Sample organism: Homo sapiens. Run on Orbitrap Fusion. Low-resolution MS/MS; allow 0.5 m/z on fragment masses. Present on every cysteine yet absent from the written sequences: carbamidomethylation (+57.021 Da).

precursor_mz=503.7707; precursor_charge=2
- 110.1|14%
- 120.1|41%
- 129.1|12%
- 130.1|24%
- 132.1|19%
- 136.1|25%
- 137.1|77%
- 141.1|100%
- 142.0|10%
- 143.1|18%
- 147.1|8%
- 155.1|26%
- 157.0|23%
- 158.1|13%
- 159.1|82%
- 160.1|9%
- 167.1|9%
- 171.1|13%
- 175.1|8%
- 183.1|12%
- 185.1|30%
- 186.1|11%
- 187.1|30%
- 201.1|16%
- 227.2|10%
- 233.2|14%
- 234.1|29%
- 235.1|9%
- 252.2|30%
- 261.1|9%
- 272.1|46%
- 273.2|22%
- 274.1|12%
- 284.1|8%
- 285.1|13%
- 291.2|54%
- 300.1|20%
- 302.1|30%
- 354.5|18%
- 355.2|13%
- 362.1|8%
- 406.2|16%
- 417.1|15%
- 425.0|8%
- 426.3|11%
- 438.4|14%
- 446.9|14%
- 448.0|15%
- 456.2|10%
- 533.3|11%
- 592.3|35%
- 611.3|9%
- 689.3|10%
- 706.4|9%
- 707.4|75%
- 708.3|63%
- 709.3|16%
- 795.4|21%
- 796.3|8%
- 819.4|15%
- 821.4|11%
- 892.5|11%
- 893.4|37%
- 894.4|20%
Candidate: LWDWDK[Label:13C(6)15N(2)]K[Label:13C(6)15N(2)]
Match confidence: almost certain, 99%
Other contenders: none found
Mods: a heavy SILAC label on K6 and a heavy SILAC label on K7
Molecular formula: C36[13C]12H67N7[15N]4O12
Calculated monoisotopic mass: 1005.5255 Da
Bonds covered: 6 of 6
Precursor neutral mass: 1005.527 Da
Residues the ladder does not order: none
Fragment ions:
m/z 137.1: y1-H2O+
m/z 155.1: y1+
m/z 159.1: immonium W
m/z 272.1: a2+
m/z 291.2: y2+
m/z 300.1: b2+
m/z 406.2: y3+
m/z 592.3: y4+
m/z 689.3: y5-H2O+
m/z 707.4: y5+
m/z 893.4: y6+
m/z 894.4: y6+ 13C